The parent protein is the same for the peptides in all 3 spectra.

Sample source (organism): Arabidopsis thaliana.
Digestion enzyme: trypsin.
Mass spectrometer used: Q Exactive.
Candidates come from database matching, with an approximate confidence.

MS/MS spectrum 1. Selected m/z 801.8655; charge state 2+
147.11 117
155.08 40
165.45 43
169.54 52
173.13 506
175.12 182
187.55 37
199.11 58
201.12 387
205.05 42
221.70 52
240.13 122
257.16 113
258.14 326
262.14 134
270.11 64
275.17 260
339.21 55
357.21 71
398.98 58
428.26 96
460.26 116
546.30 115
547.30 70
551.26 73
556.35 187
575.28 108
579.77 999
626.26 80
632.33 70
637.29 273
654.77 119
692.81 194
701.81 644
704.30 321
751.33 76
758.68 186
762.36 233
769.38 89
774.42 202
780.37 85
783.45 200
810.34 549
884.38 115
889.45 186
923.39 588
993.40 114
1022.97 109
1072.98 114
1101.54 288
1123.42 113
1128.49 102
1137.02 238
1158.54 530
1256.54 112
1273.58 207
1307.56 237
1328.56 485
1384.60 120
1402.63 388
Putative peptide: TVEDGPDDVERDQK (almost certain, 99%)
Assigned peaks:
- y1, 147.11
- int(GP), 155.08
- a2, 173.13
- b2, 201.12
- y2-H2O, 257.16
- y2-NH3, 258.14
- int(DGP), 270.11
- y2, 275.17
- y4, 546.30
- y9^2+, 551.26
- y10^2+, 579.77
- y11^2+, 637.29
- y12-H2O^2+, 692.81
- y12^2+, 701.81
- y13^2+, 751.33
- y6, 774.42
- y7, 889.45
- y9, 1101.54
- y10, 1158.54
- y11-NH3, 1256.54
- y11, 1273.58
- b12, 1328.56
- y12-H2O, 1384.60
- y12, 1402.63

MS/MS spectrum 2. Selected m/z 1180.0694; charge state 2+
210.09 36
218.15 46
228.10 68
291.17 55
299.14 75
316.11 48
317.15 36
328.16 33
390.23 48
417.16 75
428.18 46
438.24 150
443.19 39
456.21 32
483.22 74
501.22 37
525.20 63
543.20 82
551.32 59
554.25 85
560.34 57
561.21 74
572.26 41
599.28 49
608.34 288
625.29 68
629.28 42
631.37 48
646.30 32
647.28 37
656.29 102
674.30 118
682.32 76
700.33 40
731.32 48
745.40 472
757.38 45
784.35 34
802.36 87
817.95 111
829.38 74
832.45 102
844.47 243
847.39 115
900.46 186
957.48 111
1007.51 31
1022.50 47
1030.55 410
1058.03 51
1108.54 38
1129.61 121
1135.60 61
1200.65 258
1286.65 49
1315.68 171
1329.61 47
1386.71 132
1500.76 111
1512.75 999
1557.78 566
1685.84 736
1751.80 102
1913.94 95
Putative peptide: GSTAEDLGAGNADAVWVHGLGYAK (almost certain, 99%)
Assigned peaks:
- y2, 218.15
- b3-H2O, 228.10
- b4-H2O, 299.14
- int(AED), 316.11
- b4, 317.15
- int(TAED), 417.16
- b5-H2O, 428.18
- y4, 438.24
- b6-H2O, 543.20
- y5, 551.32
- b6, 561.21
- y6, 608.34
- a7, 646.30
- b7-H2O, 656.29
- b7, 674.30
- b8, 731.32
- y7, 745.40
- b9-H2O, 784.35
- b9, 802.36
- y8, 844.47
- y19^2+, 957.48
- y9, 1030.55
- y10, 1129.61
- y11, 1200.65
- y12, 1315.68
- y13, 1386.71
- y14, 1500.76
- y15, 1557.78
- y17, 1685.84
- b18, 1751.80
- y19, 1913.94
Probably mixed in: SIDGGAAAGFPESPEAAAEAGLVSGK (2+, m/z 1180.07): y3 291.17, y4 390.23, y6 560.34, b7 572.26, b9 700.33, b10 847.39, y14 1286.65, y16 1512.75

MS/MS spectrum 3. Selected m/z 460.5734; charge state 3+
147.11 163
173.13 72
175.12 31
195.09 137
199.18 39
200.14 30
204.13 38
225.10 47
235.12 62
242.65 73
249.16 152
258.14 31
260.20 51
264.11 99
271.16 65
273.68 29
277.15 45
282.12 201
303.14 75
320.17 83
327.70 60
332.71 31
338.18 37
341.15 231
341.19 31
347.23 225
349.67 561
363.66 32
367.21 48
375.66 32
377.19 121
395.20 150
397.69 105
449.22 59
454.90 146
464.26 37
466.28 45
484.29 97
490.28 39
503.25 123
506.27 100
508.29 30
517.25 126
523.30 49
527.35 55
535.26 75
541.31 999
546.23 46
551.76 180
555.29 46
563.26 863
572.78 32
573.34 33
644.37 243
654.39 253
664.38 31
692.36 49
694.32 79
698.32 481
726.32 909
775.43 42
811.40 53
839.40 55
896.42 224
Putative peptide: YRENYLGHSIK (almost certain, 99%)
Assigned peaks:
- y1, 147.11
- int(GH), 195.09
- int(HS), 225.10
- y4^2+, 242.65
- int(YL-CO), 249.16
- y2, 260.20
- int(GHS-H2O), 264.11
- y5^2+, 271.16
- int(YL), 277.15
- int(GHS), 282.12
- b2-NH3, 303.14
- b2, 320.17
- y6^2+, 327.70
- int(HSI), 338.18
- y3, 347.23
- b5^2+, 363.66
- int(LGHS), 395.20
- b3, 449.22
- precursor-NH3^3+, 454.90
- y4-H2O, 466.28
- y4, 484.29
- b8^2+, 517.25
- y5-H2O, 523.30
- a4, 535.26
- y5, 541.31
- b4-NH3, 546.23
- b9-H2O^2+, 551.76
- b4, 563.26
- y6, 654.39
- a5, 698.32
- b5, 726.32
- b6, 839.40
- b7, 896.42

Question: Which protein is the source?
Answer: (thale cress) hypothetical protein (At3g52220, A0A384L4L6).

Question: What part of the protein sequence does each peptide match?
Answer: YRENYLGHSIK (26-36), GSTAEDLGAGNADAVWVHGLGYAK (111-134), TVEDGPDDVERDQK (167-180).

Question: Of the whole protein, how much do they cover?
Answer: 21% of the protein: 49 of 237 residues.